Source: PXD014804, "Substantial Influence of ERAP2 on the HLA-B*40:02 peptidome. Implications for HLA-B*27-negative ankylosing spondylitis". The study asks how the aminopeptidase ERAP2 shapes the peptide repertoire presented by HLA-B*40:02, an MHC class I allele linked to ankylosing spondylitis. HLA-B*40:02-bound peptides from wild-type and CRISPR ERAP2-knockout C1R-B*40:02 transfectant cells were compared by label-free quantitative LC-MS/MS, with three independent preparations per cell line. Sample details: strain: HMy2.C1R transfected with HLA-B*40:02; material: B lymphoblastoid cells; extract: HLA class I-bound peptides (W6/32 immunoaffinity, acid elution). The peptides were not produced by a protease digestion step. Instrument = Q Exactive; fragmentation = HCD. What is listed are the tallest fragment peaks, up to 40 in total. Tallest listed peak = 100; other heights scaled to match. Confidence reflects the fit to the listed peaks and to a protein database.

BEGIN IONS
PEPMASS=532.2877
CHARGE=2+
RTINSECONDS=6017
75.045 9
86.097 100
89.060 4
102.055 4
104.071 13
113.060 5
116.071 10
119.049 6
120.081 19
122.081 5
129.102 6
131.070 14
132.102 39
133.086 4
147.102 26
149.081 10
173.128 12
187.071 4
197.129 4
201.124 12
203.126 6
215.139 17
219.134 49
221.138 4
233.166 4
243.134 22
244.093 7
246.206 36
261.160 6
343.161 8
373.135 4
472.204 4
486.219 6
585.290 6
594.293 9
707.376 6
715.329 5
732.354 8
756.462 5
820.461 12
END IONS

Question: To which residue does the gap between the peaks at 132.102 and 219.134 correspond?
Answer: The match is serine (S): gap 87.032, residue mass 87.032.

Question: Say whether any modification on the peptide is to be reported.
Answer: No, none to report.

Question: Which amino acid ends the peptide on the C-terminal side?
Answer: It is leucine or isoleucine (L/I).

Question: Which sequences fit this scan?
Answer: IENEVFLSL [firm]

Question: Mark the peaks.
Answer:
L/I immonium	86.097
y2	219.134
y1	132.102
b2	243.134
F immonium	120.081
a2	215.139
y2-18	201.124
int(NEV)	343.161
b6	732.354
int(EN)	244.093
b4	486.219
b5	585.290
int(FL)	261.160
b6-17	715.329
int(ENE)	373.135
int(FL-28)	233.166
int(ENEV)	472.204
E immonium	102.055

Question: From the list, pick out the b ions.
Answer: b2, b4, b5 and b6.

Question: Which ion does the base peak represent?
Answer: For m/z 86.097, the assignment is L/I immonium: the immonium ion of leucine or isoleucine.

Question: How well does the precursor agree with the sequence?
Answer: That is an error of +1.1 ppm, since the calculated m/z is 532.2871.

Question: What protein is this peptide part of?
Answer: L-lactate dehydrogenase B chain (LDHB, P07195), residues 284 to 292.